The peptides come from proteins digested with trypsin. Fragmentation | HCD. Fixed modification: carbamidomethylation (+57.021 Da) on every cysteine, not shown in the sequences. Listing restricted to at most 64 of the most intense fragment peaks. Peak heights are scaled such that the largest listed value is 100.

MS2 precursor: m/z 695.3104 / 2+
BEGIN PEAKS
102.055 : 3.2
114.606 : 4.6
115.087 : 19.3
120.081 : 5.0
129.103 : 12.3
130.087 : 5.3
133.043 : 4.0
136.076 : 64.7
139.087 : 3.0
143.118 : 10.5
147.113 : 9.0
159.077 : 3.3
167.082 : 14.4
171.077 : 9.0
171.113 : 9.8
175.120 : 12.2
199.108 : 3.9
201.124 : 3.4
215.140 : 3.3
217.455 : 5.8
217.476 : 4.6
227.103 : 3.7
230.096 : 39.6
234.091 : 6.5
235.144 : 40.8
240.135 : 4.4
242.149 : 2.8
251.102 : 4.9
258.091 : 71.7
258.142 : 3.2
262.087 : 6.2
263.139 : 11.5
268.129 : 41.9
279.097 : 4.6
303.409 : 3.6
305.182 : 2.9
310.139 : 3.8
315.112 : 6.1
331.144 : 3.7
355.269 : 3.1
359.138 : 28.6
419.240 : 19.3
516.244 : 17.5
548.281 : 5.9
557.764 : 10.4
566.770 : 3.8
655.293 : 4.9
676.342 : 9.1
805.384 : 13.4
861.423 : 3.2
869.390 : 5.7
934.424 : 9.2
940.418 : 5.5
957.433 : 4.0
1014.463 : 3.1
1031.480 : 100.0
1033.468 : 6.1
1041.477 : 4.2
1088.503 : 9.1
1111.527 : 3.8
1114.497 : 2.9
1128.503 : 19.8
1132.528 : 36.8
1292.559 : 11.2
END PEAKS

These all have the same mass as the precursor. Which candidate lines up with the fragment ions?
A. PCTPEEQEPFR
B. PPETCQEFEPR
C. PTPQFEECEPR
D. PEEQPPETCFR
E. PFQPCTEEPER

Pick A, PCTPEEQEPFR. Count of matched b and y ions: 13 for A, 4 for B, 3 for C, 3 for D and 2 for E.

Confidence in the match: 99%
Labelled peaks:
ion	m/z
y1	175.120
y3	419.240
y4	548.281
y5	676.342
y6	805.384
y7	934.424
y8	1031.480
y8++	516.244
y9	1132.528
y9++	566.770
y10	1292.559
b2	258.091
b3	359.138
y8-NH3	1014.463
y9-H2O++	557.764
a2	230.096
a3	331.144
int(TP-CO)	171.113
int(TP)	199.108
int(PE)	227.103
int(CT-CO)	234.091
int(CT)	262.087
imm. E	102.055
imm. F	120.081
imm. C(cam)	133.043